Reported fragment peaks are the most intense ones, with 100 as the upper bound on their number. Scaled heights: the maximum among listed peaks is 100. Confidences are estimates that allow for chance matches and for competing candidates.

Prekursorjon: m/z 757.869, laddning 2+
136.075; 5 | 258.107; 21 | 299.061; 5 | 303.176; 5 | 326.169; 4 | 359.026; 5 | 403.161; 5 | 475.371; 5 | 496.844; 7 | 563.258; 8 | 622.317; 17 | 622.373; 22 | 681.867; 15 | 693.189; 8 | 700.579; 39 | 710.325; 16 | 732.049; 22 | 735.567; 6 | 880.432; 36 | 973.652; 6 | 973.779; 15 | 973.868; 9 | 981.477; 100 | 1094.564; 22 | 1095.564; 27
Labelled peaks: immonium Y at 136.075, b3+ at 258.107, y3+ at 303.176, b4-H2O+ at 403.161, y5+ at 563.258, y6+ at 710.325, y8+ at 880.432, y9+ at 981.477, y10+ at 1094.564, y10+ isotope at 1095.564
Peptide matches:
1) EGAYITGLFMEGAR: secure
Modifications: none; Calculated monoisotopic mass: 1513.7235 Da; Matched intensity: 57%; Backbone bonds with an ion: 7 of 13; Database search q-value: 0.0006; Protein's organism: Spironucleus salmonicida; Neutral mass: 1513.723 Da

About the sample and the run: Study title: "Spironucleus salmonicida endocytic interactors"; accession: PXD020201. Taxon: Spironucleus salmonicida. The sample: extract: native anti-HA co-immunoprecipitation eluate. The peptides result from digestion with trypsin. What were the spectra measured on? Orbitrap Fusion Lumos.